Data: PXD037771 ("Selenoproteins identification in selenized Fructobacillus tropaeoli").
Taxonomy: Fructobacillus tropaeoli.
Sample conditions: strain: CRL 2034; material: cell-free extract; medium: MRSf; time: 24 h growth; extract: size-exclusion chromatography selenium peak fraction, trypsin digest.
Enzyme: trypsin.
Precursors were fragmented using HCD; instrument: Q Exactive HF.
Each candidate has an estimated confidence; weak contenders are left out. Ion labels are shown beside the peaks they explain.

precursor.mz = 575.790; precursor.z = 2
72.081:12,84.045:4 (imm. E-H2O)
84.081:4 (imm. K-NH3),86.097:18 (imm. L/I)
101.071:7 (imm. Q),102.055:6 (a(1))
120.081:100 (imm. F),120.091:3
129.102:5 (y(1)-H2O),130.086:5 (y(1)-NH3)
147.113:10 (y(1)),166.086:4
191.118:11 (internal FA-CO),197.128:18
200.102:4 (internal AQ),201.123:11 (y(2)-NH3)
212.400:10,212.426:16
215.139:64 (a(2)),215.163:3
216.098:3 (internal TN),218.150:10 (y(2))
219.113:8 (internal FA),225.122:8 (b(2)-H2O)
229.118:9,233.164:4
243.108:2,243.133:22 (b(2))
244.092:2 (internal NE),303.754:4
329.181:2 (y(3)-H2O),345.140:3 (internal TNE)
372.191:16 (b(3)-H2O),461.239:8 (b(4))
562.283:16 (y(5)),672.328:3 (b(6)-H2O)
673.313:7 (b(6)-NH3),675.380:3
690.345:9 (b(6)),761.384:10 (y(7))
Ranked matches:
- ELFAQTNEAK - 99%
PTMs: none
Calculated monoisotopic mass: 1149.5666 Da
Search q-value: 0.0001
Protein's organism: Fructobacillus tropaeoli
Measured neutral mass: 1149.565 Da
Order taken from the database: E1-L2, N7-E8